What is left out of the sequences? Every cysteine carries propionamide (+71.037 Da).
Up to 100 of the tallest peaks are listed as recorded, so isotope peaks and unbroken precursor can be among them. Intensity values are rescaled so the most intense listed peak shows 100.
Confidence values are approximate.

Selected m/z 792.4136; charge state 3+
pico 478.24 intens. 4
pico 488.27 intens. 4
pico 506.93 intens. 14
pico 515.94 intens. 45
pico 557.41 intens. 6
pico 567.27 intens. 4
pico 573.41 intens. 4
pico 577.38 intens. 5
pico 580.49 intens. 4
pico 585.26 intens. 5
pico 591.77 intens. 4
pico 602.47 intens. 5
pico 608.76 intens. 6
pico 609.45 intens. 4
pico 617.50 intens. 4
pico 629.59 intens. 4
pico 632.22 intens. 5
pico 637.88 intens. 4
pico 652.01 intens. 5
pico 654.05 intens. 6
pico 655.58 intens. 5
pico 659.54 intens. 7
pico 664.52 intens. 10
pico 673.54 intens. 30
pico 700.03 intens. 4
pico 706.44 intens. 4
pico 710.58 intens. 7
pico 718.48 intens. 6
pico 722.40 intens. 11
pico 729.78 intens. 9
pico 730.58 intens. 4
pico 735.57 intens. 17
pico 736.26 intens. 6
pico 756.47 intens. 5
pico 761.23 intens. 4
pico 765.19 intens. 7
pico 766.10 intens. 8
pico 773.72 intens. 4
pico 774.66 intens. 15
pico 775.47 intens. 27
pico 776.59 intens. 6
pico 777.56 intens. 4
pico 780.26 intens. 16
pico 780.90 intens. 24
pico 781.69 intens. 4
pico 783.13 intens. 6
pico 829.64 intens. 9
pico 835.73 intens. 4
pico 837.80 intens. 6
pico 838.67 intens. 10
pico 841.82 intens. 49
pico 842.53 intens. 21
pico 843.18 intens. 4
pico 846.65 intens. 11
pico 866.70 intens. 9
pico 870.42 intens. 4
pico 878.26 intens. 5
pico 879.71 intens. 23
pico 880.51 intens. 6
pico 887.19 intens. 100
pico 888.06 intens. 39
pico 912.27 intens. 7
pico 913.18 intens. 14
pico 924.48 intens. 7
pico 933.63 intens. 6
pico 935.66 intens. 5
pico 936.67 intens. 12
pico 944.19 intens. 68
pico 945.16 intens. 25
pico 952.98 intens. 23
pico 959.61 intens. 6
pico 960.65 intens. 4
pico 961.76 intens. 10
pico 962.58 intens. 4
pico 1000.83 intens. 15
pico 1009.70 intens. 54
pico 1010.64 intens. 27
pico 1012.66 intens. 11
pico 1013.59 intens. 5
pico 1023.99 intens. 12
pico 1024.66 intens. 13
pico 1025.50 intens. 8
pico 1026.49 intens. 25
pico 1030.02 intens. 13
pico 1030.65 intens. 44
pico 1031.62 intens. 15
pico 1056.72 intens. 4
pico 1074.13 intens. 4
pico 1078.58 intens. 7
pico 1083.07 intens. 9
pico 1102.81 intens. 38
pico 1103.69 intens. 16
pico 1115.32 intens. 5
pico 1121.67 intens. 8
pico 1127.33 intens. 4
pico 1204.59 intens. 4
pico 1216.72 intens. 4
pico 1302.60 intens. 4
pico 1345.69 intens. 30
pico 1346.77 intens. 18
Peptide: STFFHLLLADAEPSAGTIQTQK
Est. probability: 99%
Other possibilities: n/a
Precursor error: +0.9 ppm | Share of listed intensity explained: 21% | Bonds covered: 8 of 21 | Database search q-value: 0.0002 | Neutral mass: 2374.219 Da | Order not shown by the fragments: S1-T2, F3-L8, A9-A11, E12-P13, S14-A15, T17-I18, T20-K22
Assignments: 515.94 b9++ or y10++, 664.52 b12-H2O++ or y13-H2O++, 673.54 y13++ or b12++, 718.48 y6, 729.78 y20+++, 775.47 y7, 776.59 y7 13C, 829.64 b16++, 933.63 y9, 936.67 b18++, 959.61 b8, 960.65 b8 13C, 1000.83 b19++, 1012.66 b9-H2O or y10-H2O, 1030.65 y10 or b9, 1216.72 b11, 1345.69 y13 or b12

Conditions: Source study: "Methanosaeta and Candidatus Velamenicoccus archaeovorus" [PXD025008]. Recorded for this sample: run type: fraction series; organism: Methanosaeta and Candidatus Velamenicoccus archaeovorus (enrichment culture); material: cells; medium: methanogenic medium with limonene as carbon source; extract: 10 000 S pellet (10kS cells); fraction: gel slice 02. Proteolysis: trypsin. Fragmentation: CID; instrument: LTQ Orbitrap Velos. The fragment scans are low resolution (about ±0.5 m/z).